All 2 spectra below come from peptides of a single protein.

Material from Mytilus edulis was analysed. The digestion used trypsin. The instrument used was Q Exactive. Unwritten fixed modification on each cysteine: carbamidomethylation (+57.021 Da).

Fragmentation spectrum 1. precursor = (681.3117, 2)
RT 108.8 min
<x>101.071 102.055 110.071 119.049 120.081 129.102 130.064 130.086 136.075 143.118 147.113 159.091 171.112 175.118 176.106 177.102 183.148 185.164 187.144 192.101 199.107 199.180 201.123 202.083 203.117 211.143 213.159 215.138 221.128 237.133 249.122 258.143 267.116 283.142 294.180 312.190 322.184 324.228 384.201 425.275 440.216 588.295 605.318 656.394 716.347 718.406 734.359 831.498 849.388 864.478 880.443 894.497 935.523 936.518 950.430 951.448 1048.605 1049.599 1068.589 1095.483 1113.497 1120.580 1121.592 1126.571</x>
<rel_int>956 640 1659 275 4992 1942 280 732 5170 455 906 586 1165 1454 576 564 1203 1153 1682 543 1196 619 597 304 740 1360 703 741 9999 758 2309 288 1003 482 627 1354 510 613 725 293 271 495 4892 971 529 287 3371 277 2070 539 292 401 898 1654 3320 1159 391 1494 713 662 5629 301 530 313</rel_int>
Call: TFYTDEPWFR
Assignment confidence: almost certain
Fragment matches: 175.118 (y(1)), 322.184 (y(2)), 605.318 (y(4)), 734.359 (y(5)), 849.388 (y(6)), 950.430 (y(7)), 1113.497 (y(8)), 249.122 (b(2)), 588.295 (y(4)-NH3), 716.347 (y(5)-H2O), 1095.483 (y(8)-H2O), 221.128 (a(2)), 102.055 (Imm-E), 120.081 (Imm-F), 136.075 (Imm-Y), 159.091 (Imm-W)
Looks chimeric with: TPIIAGGLFTIEK (2+, m/z 680.40): 147.113 (y(1)), 199.107 (b(2)), 312.190 (b(3)), 425.275 (b(4)), 864.478 (y(8)), 1048.605 (y(10))

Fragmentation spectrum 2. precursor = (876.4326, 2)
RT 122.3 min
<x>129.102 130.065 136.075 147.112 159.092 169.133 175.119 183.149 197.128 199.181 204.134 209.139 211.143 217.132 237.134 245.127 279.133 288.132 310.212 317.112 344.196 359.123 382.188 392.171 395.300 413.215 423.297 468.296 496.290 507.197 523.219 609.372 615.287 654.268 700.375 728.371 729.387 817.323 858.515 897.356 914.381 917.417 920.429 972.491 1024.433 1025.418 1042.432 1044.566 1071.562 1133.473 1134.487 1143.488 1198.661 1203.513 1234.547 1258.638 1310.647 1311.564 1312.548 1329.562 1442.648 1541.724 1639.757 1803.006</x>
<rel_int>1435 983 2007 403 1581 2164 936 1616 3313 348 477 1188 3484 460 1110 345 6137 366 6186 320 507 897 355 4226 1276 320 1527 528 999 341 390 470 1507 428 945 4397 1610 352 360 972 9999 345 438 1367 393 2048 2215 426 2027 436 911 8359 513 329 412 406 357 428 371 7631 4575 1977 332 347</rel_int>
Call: LPVLWTQPYFDCGR
Assignment confidence: almost certain
Fragment matches: 175.119 (y(1)), 392.171 (y(3)), 507.197 (y(4)), 654.268 (y(5)), 817.323 (y(6)), 914.381 (y(7)), 1042.432 (y(8)), 1143.488 (y(9)), 1329.562 (y(10)), 1442.648 (y(11)), 1541.724 (y(12)), 211.143 (b(2)), 310.212 (b(3)), 423.297 (b(4)), 609.372 (b(5)), 897.356 (y(7)-NH3), 1024.433 (y(8)-H2O), 1025.418 (y(8)-NH3), 1311.564 (y(10)-H2O), 1312.548 (y(10)-NH3), 183.149 (a(2)), 395.300 (a(4)), 169.133 (PV-CO internal), 197.128 (PV internal), 288.132 (WT internal), 496.290 (PVLW internal), 523.219 (PYFD internal), 136.075 (Imm-Y), 159.092 (Imm-W)

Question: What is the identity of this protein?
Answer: GPR158/179 extracellular domain-containing protein (MEDL_33437, A0A8S3SHR1).

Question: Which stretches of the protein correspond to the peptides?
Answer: LPVLWTQPYFDCGR (243-256), TFYTDEPWFR (622-631).

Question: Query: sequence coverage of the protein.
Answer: 3% of the sequence (24 out of 841 residues).